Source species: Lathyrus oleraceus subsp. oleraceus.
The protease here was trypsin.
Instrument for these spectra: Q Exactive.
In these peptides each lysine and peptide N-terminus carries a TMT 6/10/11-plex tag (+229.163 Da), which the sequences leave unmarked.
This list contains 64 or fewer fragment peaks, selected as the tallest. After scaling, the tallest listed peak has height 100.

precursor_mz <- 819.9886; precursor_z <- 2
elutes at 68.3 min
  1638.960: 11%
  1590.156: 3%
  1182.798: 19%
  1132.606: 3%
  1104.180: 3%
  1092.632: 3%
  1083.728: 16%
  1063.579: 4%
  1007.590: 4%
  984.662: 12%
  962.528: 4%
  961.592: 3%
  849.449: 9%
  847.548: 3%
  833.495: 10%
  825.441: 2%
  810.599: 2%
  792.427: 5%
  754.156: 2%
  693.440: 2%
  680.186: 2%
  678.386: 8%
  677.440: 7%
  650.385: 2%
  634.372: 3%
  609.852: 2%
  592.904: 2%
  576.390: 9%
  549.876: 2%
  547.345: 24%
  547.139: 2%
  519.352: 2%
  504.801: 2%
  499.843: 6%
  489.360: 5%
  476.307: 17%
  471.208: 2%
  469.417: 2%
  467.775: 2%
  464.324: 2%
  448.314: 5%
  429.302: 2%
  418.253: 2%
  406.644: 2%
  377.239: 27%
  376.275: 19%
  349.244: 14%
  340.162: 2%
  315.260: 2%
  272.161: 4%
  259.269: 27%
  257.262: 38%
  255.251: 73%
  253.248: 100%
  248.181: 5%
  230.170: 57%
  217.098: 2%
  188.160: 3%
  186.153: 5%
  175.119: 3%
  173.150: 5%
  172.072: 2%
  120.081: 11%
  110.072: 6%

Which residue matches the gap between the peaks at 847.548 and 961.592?
The distance between the peaks is 114.044, which fits the residue mass of asparagine (N), 114.043.

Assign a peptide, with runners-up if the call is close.
FVAMNGLTSLK
ID confidence: 0.99
Next best: nothing close

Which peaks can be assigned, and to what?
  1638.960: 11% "parent"
  1590.156: 3% "?"
  1182.798: 19% "?"
  1132.606: 3% "b9-H2O"
  1104.180: 3% "?"
  1092.632: 3% "y8"
  1083.728: 16% "?"
  1063.579: 4% "b8"
  1007.590: 4% "?"
  984.662: 12% "?"
  962.528: 4% "b7"
  961.592: 3% "y7"
  849.449: 9% "b6"
  847.548: 3% "y6"
  833.495: 10% "?"
  825.441: 2% "?"
  810.599: 2% "?"
  792.427: 5% "b5"
  754.156: 2% "?"
  693.440: 2% "?"
  680.186: 2% "?"
  678.386: 8% "b4"
  677.440: 7% "y4"
  650.385: 2% "a4"
  634.372: 3% "?"
  609.852: 2% "?"
  592.904: 2% "?"
  576.390: 9% "y3"
  549.876: 2% "?"
  547.345: 24% "b3"
  547.139: 2% "?"
  519.352: 2% "a3"
  504.801: 2% "?"
  499.843: 6% "?"
  489.360: 5% "y2"
  476.307: 17% "b2"
  471.208: 2% "?"
  469.417: 2% "?"
  467.775: 2% "?"
  464.324: 2% "?"
  448.314: 5% "a2"
  429.302: 2% "?"
  418.253: 2% "?"
  406.644: 2% "?"
  377.239: 27% "b1"
  376.275: 19% "y1"
  349.244: 14% "a1"
  340.162: 2% "?"
  315.260: 2% "?"
  272.161: 4% "GLT internal"
  259.269: 27% "?"
  257.262: 38% "?"
  255.251: 73% "?"
  253.248: 100% "?"
  248.181: 5% "?"
  230.170: 57% "tag ion"
  217.098: 2% "?"
  188.160: 3% "?"
  186.153: 5% "?"
  175.119: 3% "?"
  173.150: 5% "?"
  172.072: 2% "?"
  120.081: 11% "immonium F"
  110.072: 6% "?"

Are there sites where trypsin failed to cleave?
No site was missed.

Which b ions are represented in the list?
b1, b2, b3, b4, b5, b6, b7 and b8.

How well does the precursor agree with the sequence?
That is an error of +2.8 ppm, since the calculated m/z is 819.9863.